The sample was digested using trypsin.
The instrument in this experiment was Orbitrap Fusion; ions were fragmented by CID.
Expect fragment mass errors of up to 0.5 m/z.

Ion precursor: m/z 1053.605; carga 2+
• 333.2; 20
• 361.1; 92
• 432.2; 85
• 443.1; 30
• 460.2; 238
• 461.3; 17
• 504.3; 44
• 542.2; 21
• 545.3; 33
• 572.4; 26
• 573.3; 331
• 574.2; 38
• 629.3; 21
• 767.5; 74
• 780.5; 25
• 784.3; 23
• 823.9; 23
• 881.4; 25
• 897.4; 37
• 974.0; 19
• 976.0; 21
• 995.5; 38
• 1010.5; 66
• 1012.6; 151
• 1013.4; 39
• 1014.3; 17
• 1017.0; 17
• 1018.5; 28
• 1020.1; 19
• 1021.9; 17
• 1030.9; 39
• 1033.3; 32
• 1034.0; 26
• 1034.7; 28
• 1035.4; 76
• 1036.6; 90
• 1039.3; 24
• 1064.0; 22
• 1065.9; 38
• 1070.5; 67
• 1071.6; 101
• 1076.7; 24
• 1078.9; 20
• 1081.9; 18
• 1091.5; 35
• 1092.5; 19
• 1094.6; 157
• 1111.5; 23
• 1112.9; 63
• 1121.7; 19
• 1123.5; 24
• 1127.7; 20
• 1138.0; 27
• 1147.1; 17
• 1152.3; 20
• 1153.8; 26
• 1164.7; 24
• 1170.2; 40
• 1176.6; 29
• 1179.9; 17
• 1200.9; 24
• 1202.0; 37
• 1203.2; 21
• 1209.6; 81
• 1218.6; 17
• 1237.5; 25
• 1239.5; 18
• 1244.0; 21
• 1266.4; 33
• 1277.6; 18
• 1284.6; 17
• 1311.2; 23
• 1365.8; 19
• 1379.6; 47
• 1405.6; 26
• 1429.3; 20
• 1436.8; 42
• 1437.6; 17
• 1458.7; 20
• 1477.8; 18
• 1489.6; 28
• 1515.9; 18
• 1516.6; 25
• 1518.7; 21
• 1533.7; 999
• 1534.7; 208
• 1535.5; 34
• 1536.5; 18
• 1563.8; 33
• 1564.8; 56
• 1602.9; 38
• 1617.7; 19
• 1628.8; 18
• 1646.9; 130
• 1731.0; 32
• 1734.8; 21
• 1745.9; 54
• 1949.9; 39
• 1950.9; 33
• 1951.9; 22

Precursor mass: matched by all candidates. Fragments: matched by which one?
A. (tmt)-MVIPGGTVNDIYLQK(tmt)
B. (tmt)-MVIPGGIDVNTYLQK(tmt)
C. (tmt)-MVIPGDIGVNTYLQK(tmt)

B; (tmt)-MVIPGGIDVNTYLQK(tmt). Looking at matched b and y ions, we get 16 for A, 23 for B and 20 for C.

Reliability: 0.99
What each peak is: 333.2 [a(1)] | 361.1 [b(1)] | 432.2 [a(2)] | 460.2 [b(2)] | 461.3 [b(2) iso1] | 504.3 [y(2)] | 545.3 [a(3)] | 573.3 [b(3)] | 574.2 [b(3) iso1] | 780.5 [y(4)] | 784.3 [b(6)] | 823.9 [y(13)++] | 881.4 [y(5)] | 897.4 [b(7)] | 995.5 [y(6)] | 1012.6 [b(8)] | 1013.4 [b(8) iso1] | 1076.7 [y(7)-H2O] | 1094.6 [y(7)] | 1111.5 [b(9)] | 1209.6 [y(8)] | 1436.8 [y(11)] | 1437.6 [y(11) iso1] | 1489.6 [b(12)] | 1533.7 [y(12)] | 1534.7 [y(12) iso1] | 1602.9 [b(13)] | 1628.8 [y(13)-H2O] | 1646.9 [y(13)] | 1731.0 [b(14)] | 1745.9 [y(14)]